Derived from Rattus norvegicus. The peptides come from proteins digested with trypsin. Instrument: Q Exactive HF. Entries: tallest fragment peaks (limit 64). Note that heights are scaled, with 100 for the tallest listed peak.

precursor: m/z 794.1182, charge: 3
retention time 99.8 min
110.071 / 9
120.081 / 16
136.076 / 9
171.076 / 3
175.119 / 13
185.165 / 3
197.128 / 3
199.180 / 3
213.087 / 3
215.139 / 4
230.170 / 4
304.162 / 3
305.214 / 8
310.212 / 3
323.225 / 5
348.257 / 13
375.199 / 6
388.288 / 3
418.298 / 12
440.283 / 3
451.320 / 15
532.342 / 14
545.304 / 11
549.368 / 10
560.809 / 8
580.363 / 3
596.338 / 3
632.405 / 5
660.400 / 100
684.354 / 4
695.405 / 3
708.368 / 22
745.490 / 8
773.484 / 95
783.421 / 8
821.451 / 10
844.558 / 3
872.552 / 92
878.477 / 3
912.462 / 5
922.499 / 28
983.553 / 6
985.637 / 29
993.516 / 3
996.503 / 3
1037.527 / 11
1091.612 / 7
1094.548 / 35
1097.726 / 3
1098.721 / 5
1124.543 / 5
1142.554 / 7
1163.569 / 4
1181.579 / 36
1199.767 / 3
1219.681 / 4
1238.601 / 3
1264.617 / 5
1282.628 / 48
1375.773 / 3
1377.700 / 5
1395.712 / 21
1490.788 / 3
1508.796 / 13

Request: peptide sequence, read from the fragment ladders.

Precursor neutral mass is 2379.333 Da (m/z 794.1182, charge state 3+).

y series, C-terminal residue first, counted from water plus a proton (19.018):
y1 175.119: +156.101 = R
y2 304.162: +129.043 = E
y3 375.199: +71.037 = A
y5 545.304: +170.105 = a gap that fits A + V, or G + L/I (order open)
y6 708.368: +163.064 = Y
y7 821.451: +113.083 = L/I
y8 922.499: +101.048 = T
y9 1037.527: +115.028 = D
y10 1094.548: +57.021 = G
y11 1181.579: +87.031 = S
y12 1282.628: +101.049 = T
y13 1395.712: +113.084 = L/I
y14 1508.796: +113.084 = L/I
Remaining mass between the last y ion and MH+: 871.54 = a gap, left open

From the N-terminus, the b series, with one proton (1.007) as its origin:
b1 418.298: +417.291 = L/I with the terminal +304.21
b2 532.342: +114.044 = N
b3 660.400: +128.058 = Q
b4 773.484: +113.084 = L/I
b5 872.552: +99.068 = V
b6 985.637: +113.085 = L/I
b7 1098.721: +113.084 = L/I
b8 1199.767: +101.046 = T

Partial sequence: (tmtpro)-LNQLVLLTSGDTLY[170.105 Da]AER. L is written for L/I.

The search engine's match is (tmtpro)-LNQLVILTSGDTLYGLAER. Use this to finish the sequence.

GL accounts for the 170.105 gap (calc. 170.106).
The peptide's calculated mass is 2379.333 Da.

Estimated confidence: very high
Marked peaks:
m/z 136.08: imm(Y)
m/z 175.12: y1
m/z 197.13: internal LT-18
m/z 215.14: internal LT
m/z 304.16: y2
m/z 305.21: whole tag
m/z 375.20: y3
m/z 418.30: b1
m/z 532.34: b2
m/z 545.30: y5
m/z 632.41: a3
m/z 660.40: b3
m/z 708.37: y6
m/z 745.49: a4
m/z 773.48: b4
m/z 821.45: y7
m/z 844.56: a5
m/z 872.55: b5
m/z 922.50: y8
m/z 985.64: b6
m/z 1037.53: y9
m/z 1094.55: y10
m/z 1098.72: b7
m/z 1163.57: y11-18
m/z 1181.58: y11
m/z 1199.77: b8
m/z 1264.62: y12-18
m/z 1282.63: y12
m/z 1377.70: y13-18
m/z 1395.71: y13
m/z 1490.79: y14-18
m/z 1508.80: y14